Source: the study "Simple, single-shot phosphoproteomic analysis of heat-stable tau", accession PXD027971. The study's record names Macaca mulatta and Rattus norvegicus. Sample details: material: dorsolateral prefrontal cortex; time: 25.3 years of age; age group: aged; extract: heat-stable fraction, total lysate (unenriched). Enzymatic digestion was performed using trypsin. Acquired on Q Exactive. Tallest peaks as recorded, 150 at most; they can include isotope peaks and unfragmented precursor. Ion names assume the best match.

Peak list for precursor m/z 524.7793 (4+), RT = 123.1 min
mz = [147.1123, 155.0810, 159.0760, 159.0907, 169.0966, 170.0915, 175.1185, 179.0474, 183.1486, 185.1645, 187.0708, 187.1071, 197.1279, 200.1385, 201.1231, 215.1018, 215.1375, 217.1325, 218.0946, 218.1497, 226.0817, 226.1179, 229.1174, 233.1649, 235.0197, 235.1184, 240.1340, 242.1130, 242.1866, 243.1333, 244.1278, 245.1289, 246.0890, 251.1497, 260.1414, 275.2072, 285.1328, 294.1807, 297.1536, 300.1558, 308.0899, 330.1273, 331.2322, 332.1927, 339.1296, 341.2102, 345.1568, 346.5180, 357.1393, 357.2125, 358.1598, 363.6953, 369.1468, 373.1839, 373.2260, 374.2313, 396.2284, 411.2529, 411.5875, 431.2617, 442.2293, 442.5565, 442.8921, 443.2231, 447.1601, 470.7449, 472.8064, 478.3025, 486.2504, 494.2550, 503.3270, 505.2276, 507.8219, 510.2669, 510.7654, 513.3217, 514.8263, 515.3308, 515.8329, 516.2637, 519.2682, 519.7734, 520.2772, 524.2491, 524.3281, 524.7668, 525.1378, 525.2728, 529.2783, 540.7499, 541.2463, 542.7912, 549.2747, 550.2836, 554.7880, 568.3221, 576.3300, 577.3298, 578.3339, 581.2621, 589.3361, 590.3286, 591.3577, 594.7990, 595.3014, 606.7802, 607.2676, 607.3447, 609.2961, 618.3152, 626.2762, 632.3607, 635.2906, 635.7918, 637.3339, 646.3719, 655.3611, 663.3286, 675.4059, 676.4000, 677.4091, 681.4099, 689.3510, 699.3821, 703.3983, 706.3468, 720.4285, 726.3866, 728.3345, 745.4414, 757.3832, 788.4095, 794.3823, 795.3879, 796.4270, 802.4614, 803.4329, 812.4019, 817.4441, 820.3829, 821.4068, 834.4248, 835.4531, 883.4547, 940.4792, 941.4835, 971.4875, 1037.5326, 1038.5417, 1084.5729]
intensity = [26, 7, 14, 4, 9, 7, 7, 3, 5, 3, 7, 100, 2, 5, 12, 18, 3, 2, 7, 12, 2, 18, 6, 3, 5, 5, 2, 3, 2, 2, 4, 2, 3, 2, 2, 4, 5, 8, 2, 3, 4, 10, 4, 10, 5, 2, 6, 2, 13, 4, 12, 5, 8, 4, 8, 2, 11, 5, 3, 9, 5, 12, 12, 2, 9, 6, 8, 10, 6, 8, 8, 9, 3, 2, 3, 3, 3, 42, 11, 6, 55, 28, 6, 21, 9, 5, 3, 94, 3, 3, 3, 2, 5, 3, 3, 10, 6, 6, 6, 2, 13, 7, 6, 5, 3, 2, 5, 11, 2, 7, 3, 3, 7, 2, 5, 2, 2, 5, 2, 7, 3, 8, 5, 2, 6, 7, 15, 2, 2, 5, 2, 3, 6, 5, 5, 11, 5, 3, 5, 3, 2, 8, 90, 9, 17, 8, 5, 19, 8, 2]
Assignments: 147.1123: y1 | 200.1385: y2-H2O | 201.1231: y2-NH3 | 218.1497: y2 | 226.1179: internal-APG | 242.1130: internal-PGS | 244.1278: internal-GVS | 260.1414: b2 | 332.1927: y3 | 341.2102: y6^2+ | 346.5180: y10^3+ | 357.1393: internal-PGSD | 373.1839: internal-PQF | 373.2260: b3 | 374.2313: b3 isotope | 431.2617: y4 | 442.2293: y8^2+ | 470.7449: y9^2+ | 486.2504: b9-NH3^2+ | 510.2669: y10-H2O^2+ | 510.7654: y10-NH3^2+ | 519.2682: y10^2+ | 519.7734: y10^2+ isotope | 520.2772: y10^2+ 2nd isotope | 529.2783: internal-PQFGV | 554.7880: y11^2+ | 568.3221: y5 | 681.4099: y6 | 796.4270: y7 | 883.4547: y8 | 940.4792: y9 | 941.4835: y9 isotope | 971.4875: b9-NH3 | 1037.5326: y10 | 1038.5417: y10 isotope
Assignment: MKLPQFGVSAPGSDLHVNAK - very high
Molecular formula: C93H150N26O27S; Calculated monoisotopic mass: 2095.0884 Da; Intensity explained: 26%; Bonds covered: 13 of 19; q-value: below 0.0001; Neutral mass: 2095.088 Da; Order not shown by the fragments: M1-K2, P4-S9